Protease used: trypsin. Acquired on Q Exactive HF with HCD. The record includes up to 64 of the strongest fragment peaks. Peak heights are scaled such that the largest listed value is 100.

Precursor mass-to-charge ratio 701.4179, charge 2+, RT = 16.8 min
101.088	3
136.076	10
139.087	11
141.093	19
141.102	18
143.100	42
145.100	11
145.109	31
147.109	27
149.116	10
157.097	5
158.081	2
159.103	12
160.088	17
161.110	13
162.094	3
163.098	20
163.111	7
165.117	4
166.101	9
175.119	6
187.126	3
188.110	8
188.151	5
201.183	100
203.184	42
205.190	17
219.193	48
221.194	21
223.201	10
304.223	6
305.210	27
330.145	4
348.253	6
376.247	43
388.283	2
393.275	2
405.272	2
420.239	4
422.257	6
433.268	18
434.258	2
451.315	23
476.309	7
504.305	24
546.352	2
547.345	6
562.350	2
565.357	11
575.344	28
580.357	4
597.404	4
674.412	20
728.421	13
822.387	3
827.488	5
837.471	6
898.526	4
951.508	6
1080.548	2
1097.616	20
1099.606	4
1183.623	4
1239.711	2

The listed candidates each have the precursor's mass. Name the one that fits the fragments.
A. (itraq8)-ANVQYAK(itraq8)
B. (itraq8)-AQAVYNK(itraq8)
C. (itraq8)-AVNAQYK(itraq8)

B, which is (itraq8)-AQAVYNK(itraq8).

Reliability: 99%
Peak identities: 451.315 -> y1, 565.357 -> y2, 728.421 -> y3, 827.488 -> y4, 898.526 -> y5, 376.247 -> b1, 504.305 -> b2, 575.344 -> b3, 674.412 -> b4, 837.471 -> b5, 951.508 -> b6, 348.253 -> a1, 476.309 -> a2, 547.345 -> a3, 136.076 -> immonium Y, 305.210 -> cleaved tag